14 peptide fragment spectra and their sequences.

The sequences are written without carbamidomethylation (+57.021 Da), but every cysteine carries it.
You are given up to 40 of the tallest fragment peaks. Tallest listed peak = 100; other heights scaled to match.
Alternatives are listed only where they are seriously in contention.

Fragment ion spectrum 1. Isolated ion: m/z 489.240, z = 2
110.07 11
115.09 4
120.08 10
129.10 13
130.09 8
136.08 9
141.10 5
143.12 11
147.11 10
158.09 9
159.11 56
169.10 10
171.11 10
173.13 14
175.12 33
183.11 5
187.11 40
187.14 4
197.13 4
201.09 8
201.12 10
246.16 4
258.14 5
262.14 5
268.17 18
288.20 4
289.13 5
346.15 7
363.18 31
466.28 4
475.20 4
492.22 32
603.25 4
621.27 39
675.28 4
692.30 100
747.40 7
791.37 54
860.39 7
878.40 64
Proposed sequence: VSVAEEGMR - 0.99
Intensity explained: 81%
Neutral mass: 976.465 Da
Marked peaks:
143.12  int. VA-28
158.09  y1-17
159.11  a2
169.10  b2-18
171.11  int. VA
175.12  y1
187.11  b2
201.09  int. AE
258.14  int. SVA
268.17  b3-18
289.13  y2-17
346.15  y3-17
363.18  y3
475.20  y4-17
492.22  y4
603.25  y5-18
621.27  y5
675.28  y6-17
692.30  y6
791.37  y7
860.39  y8-18
878.40  y8

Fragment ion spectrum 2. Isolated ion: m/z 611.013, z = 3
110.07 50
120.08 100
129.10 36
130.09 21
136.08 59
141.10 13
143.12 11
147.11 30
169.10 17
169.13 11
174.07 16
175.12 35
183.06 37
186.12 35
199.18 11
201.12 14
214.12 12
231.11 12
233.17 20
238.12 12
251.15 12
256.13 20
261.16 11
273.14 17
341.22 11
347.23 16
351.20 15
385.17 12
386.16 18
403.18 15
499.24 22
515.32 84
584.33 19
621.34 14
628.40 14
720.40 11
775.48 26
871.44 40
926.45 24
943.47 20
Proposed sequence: QHHLIQEGLFLPASIK - 0.90
Intensity explained: 62%
Neutral mass: 1830.017 Da
Marked peaks:
110.07  Imm-H
120.08  Imm-F
129.10  y1-18
130.09  y1-17
141.10  int. PA-28
147.11  y1
169.10  int. PA
201.12  y4-17^2+
233.17  int. LF-28
238.12  int. PAS-18
251.15  int. HL
256.13  int. PAS
261.16  int. LF
347.23  y3
385.17  b3-18
386.16  b3-17
403.18  b3
499.24  b4-17
515.32  y5
628.40  y6
775.48  y7
926.45  b8-17
943.47  b8

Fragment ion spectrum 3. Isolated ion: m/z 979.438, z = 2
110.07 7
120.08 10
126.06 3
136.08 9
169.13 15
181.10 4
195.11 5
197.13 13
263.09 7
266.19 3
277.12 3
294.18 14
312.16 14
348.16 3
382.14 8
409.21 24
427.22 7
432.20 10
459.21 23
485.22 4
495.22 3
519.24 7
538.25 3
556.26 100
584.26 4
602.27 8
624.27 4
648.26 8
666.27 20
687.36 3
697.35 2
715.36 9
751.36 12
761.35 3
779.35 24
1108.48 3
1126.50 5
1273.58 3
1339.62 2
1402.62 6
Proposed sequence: FFHSM[Oxidation]IPSYFEPPVDE - 0.99
Intensity explained: 91%
Neutral mass: 1956.861 Da
Marked peaks:
110.07  Imm-H
120.08  Imm-F
136.08  Imm-Y
169.13  int. PV-28
195.11  int. PP
197.13  int. PV
263.09  y2
277.12  int. FE
294.18  int. PPV
312.16  int. PVD
348.16  int. SM[Oxidation]I
409.21  int. PPVD
432.20  b3
459.21  y4
485.22  int. HSM[Oxidation]I
495.22  int. PSYF
519.24  b4
538.25  y5-18
556.26  y5
602.27  b5-64
624.27  int. PSYFE
648.26  b5-18
666.27  b5
715.36  b6-64
751.36  a6
761.35  b6-18
779.35  b6
1108.48  b9-18
1126.50  b9
1273.58  b10
1402.62  b11

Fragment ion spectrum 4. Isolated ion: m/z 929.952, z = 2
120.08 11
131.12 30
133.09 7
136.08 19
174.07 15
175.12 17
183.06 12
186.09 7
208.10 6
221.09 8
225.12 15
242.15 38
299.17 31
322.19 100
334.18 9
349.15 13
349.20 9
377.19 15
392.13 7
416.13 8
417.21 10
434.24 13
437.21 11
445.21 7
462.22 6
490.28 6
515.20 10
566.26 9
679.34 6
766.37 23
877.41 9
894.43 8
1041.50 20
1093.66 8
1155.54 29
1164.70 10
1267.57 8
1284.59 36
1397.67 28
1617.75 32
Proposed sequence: LQGYLENFQSIEDFR - 0.99
Intensity explained: 74%
Neutral mass: 1857.889 Da
Marked peaks:
120.08  Imm-F
136.08  Imm-Y
175.12  y1
186.09  int. QG
221.09  int. GY
225.12  b2-17
242.15  b2
299.17  b3
322.19  y2
334.18  int. GYL
349.15  int. QGY
437.21  y3
445.21  b4-17
566.26  y4
679.34  y5
766.37  y6
877.41  y7-17
894.43  y7
1041.50  y8
1155.54  y9
1267.57  y10-17
1284.59  y10
1397.67  y11
1617.75  y13

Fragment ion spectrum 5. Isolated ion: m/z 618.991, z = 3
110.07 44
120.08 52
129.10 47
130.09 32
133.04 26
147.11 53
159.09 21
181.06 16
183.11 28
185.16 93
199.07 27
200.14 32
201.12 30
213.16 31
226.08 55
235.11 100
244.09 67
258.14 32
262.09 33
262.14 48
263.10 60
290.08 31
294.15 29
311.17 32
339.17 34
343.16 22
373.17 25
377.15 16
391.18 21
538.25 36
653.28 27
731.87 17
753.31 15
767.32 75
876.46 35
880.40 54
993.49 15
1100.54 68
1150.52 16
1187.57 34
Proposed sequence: VIQVDISPEEFHNSIK - 0.90
Intensity explained: 31%
Neutral mass: 1853.951 Da
Marked peaks:
110.07  Imm-H
120.08  Imm-F
129.10  y1-18
130.09  y1-17
147.11  y1
185.16  a2
213.16  b2
343.16  int. QVD
1100.54  y9
1187.57  y10

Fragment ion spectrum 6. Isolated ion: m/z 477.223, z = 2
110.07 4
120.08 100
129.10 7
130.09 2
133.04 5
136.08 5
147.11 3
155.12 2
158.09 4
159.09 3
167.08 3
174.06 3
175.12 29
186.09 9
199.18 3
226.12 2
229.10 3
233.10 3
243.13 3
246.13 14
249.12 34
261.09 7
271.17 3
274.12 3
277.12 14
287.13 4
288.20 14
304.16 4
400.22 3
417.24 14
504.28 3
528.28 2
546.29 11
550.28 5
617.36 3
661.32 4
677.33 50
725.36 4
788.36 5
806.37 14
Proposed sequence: FEMELER - 0.99
Intensity explained: 74%
Neutral mass: 952.431 Da
Marked peaks:
120.08  Imm-F
158.09  y1-17
175.12  y1
233.10  int. EM-28
243.13  int. EL
249.12  a2
261.09  int. EM
277.12  b2
287.13  y2-17
304.16  y2
400.22  y3-17
417.24  y3
528.28  y4-18
546.29  y4
677.33  y5
788.36  y6-18
806.37  y6

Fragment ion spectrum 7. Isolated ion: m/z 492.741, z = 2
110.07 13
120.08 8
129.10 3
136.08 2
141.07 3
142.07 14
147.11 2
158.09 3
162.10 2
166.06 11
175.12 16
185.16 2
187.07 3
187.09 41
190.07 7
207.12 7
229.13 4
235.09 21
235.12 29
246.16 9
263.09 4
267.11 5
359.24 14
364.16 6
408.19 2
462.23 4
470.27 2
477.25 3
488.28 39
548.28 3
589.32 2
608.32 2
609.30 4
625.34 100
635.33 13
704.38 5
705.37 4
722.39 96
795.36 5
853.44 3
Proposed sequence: MMPHELAR - 0.99
Intensity explained: 75%
Neutral mass: 983.467 Da
Marked peaks:
110.07  Imm-H
158.09  y1-17
175.12  y1
207.12  int. PH-28
229.13  y2-17
235.09  a2
235.12  int. PH
246.16  y2
263.09  b2
267.11  int. HE
359.24  y3
364.16  int. PHE
470.27  y4-18
477.25  int. PHEL
488.28  y4
548.28  int. PHELA
608.32  y5-17
625.34  y5
704.38  y6-18
705.37  y6-17
722.39  y6
853.44  y7

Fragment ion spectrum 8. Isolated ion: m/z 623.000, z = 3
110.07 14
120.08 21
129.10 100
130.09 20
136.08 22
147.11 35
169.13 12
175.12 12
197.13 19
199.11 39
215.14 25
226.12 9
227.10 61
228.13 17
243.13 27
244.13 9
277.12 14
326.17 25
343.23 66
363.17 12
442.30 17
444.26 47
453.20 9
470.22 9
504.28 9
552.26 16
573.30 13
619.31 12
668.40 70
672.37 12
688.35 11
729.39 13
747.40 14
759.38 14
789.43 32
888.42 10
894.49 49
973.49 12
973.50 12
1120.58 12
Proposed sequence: KFEVKDPEPEPEVPVK - 0.90
Intensity explained: 53%
Neutral mass: 1865.978 Da
Marked peaks:
120.08  Imm-F
129.10  y1-18
130.09  y1-17
147.11  y1
244.13  b4-17^2+
326.17  int. PEV
343.23  y3
442.30  y4
453.20  int. PEPE
470.22  int. KDPE
504.28  b4
552.26  int. PEPEV
668.40  y6
729.39  b6-18
747.40  b6
894.49  y8
973.50  b8
1120.58  y10

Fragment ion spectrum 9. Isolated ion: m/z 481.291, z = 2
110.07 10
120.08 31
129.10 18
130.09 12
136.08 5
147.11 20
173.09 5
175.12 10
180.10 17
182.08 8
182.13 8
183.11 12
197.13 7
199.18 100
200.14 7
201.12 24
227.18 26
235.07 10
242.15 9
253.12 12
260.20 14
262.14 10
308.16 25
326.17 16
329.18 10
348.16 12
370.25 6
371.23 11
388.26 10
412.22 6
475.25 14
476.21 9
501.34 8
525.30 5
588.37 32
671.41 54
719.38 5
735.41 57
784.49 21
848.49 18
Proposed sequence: IIM[Oxidation]SLQLK - 0.99
Intensity explained: 71%
Neutral mass: 960.567 Da
Marked peaks:
129.10  y1-18
130.09  y1-17
147.11  y1
183.11  int. SL-18
199.18  a2
201.12  int. SL
227.18  b2
235.07  int. M[Oxidation]S
242.15  int. LQ
260.20  y2
329.18  int. SLQ
348.16  int. IM[Oxidation]S
370.25  y3-18
371.23  y3-17
388.26  y3
476.21  int. M[Oxidation]SLQ
501.34  y4
588.37  y5
671.41  y6-64
735.41  y6
784.49  y7-64
848.49  y7

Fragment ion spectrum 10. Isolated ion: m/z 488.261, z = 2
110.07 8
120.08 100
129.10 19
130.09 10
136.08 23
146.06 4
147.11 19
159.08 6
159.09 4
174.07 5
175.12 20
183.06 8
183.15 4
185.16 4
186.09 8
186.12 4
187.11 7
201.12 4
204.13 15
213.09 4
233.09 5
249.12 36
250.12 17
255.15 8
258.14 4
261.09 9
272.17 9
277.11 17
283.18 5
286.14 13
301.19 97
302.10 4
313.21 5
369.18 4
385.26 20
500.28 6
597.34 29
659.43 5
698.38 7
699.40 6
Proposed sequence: FEGDLIPGK - 0.95
Intensity explained: 61%
Neutral mass: 974.507 Da
Marked peaks:
120.08  Imm-F
129.10  y1-18
130.09  y1-17
147.11  y1
186.12  y2-18
187.11  y2-17
204.13  y2
249.12  a2
277.11  b2
283.18  y3-18
286.14  int. GDL
301.19  y3
302.10  int. EGD
699.40  y7

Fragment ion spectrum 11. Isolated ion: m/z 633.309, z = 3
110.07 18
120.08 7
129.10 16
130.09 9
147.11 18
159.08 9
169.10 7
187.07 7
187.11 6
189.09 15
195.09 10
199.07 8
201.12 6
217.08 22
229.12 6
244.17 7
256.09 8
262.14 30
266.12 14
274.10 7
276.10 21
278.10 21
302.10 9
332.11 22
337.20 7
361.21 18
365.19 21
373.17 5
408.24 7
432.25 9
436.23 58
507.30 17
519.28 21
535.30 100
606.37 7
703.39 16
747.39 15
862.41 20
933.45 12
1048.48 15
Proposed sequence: HGAVAVVSEDADLDSAVDK - 0.99
Intensity explained: 90%
Neutral mass: 1896.905 Da
Marked peaks:
110.07  Imm-H
129.10  y1-18
130.09  y1-17
147.11  y1
159.08  int. SA
169.10  int. VS-18
187.07  int. DA
187.11  int. VS
189.09  int. SE-28
195.09  b2
199.07  int. SE-18
201.12  int. DL-28
217.08  int. SE
229.12  int. DL
256.09  int. DSA-18
262.14  y2
266.12  b3
274.10  int. DSA
302.10  int. DAD
332.11  int. SED
337.20  a4
361.21  y3
365.19  b4
373.17  int. DSAV
408.24  a5
432.25  y4
436.23  b5
507.30  a6
519.28  y5
535.30  b6
703.39  b8-18
747.39  y7
862.41  y8
933.45  y9
1048.48  y10

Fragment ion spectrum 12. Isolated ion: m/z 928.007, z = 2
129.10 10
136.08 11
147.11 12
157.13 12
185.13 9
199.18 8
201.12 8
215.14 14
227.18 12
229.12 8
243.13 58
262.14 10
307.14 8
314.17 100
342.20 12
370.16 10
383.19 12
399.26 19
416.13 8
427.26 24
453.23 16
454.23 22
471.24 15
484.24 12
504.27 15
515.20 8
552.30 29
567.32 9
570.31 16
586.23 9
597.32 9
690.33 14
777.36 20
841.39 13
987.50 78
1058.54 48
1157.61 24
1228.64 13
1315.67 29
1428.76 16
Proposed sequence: LEAILSAVAPLSGELEDK - 0.99
Intensity explained: 74%
Neutral mass: 1853.999 Da
Marked peaks:
129.10  y1-18
147.11  y1
157.13  int. AI-28
185.13  int. AI
199.18  int. IL-28
201.12  int. LS
215.14  a2
227.18  int. IL
243.13  b2
262.14  y2
314.17  b3
399.26  a4
427.26  b4
484.24  int. PLSGE
504.27  y4
597.32  int. PLSGEL
690.33  y6
777.36  y7
987.50  y9
1058.54  y10
1157.61  y11
1228.64  y12
1315.67  y13
1428.76  y14

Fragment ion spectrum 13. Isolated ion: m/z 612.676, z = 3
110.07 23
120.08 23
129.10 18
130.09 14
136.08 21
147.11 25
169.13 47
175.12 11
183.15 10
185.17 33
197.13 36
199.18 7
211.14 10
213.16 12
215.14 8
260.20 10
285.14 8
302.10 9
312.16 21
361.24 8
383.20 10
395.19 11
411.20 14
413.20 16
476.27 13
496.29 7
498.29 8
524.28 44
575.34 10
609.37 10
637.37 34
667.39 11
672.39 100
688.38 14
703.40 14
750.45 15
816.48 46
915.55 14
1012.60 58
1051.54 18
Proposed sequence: TTAHLIIADDLPVDTLK - 0.99
Intensity explained: 51%
Neutral mass: 1835.006 Da
Marked peaks:
110.07  Imm-H
129.10  y1-18
130.09  y1-17
147.11  y1
260.20  y2
302.10  int. ADD
312.16  int. PVD
361.24  y3
383.20  a4
411.20  b4
413.20  int. PVDT
476.27  y4
496.29  a5
524.28  b5
575.34  y5
609.37  a6
637.37  b6
672.39  y6
750.45  b7
1051.54  b10

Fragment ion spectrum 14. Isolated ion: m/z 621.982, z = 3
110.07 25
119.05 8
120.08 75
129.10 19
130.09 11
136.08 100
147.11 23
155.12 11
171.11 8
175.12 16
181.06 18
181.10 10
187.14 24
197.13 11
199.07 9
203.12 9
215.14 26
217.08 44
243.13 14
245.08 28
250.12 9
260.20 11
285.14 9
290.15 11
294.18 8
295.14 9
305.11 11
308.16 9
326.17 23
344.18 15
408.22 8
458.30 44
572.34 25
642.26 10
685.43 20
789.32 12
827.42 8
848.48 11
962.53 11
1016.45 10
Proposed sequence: DELM[Oxidation]HFINYLNPTIK - 0.99
Intensity explained: 74%
Neutral mass: 1862.924 Da
Marked peaks:
110.07  Imm-H
120.08  Imm-F
129.10  y1-18
130.09  y1-17
136.08  Imm-Y
147.11  y1
187.14  int. TI-28
197.13  int. TI-18
215.14  int. TI
217.08  a2
243.13  int. EL
245.08  b2
260.20  y2
285.14  int. HF
458.30  y4
572.34  y5
642.26  b5
685.43  y6
789.32  b6
848.48  y7
962.53  y8
1016.45  b8

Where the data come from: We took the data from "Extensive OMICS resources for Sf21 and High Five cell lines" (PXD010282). Species in the dataset: Spodoptera frugiperda and Trichoplusia ni. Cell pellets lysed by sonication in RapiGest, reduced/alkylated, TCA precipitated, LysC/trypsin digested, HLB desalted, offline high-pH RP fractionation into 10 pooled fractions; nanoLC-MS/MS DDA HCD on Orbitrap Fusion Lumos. Proteins were subjected to digestion with trypsin. The peak lists were processed by MaxQuant, which moves fragments of known charge to their 1+ m/z.